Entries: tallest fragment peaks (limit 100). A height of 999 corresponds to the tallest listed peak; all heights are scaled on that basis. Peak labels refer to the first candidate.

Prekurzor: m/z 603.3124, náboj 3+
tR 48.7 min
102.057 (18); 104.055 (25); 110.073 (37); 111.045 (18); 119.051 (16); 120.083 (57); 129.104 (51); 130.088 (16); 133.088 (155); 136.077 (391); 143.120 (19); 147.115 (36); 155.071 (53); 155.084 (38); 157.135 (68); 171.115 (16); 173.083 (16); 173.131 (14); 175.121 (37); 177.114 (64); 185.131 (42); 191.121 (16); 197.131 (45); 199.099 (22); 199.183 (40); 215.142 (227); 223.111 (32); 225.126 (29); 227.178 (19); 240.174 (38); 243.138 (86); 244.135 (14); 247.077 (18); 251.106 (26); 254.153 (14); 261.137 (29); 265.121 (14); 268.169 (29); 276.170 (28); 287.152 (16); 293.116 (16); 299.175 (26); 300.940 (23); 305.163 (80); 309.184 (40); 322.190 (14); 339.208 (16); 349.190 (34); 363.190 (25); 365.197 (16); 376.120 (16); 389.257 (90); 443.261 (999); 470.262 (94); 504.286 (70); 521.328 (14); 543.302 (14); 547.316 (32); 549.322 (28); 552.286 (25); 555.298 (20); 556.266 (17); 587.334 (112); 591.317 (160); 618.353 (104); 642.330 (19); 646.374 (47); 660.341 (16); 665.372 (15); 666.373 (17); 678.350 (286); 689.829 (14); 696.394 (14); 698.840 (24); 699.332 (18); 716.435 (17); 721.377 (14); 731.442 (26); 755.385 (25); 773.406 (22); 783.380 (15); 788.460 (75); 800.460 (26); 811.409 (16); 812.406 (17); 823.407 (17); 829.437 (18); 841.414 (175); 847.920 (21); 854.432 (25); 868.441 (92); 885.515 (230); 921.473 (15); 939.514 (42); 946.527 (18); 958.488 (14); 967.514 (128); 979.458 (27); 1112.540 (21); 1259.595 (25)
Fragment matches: 110.073: imm(H), 120.083: imm(F), 136.077: imm(Y), 157.135: a2, 175.121: y1, 185.131: b2, 244.135: y4-NH3^2+, 276.170: y2, 287.152: y5-H2O^2+, 299.175: b3, 365.197: NIH internal, 389.257: y3, 504.286: y4, 521.328: a5, 549.322: b5, 591.317: y5, 660.341: y6-H2O, 678.350: y6, 689.829: y12-H2O^2+, 696.394: b6, 698.840: y12^2+, 755.385: y13^2+, 811.409: b7, 812.406: y14^2+, 823.407: y7-H2O, 841.414: y7, 847.920: y15^2+, 868.441: b8, 939.514: a9, 967.514: b9, 1112.540: y10, 1259.595: y11
Match: LANIHFDGVYSSDLTR, 0.99
Modified residues: none | Formula: C80H122N22O26 | Theoretical neutral mass: 1806.8901 Da | Explained intensity: 36% | Bond coverage: 15 of 15 | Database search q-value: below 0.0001

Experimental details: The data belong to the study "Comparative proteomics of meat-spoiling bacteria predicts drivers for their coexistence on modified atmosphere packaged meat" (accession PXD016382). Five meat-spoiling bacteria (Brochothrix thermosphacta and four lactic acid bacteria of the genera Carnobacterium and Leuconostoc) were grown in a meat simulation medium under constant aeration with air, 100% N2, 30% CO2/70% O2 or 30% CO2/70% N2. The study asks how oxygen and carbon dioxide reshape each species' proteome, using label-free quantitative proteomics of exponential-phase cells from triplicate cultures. Sample conditions: material: bacterial cells; medium: meat simulation medium; time: exponential growth phase. The proteins had been digested by trypsin. Instrument and fragmentation method: Q Exactive HF-X, HCD.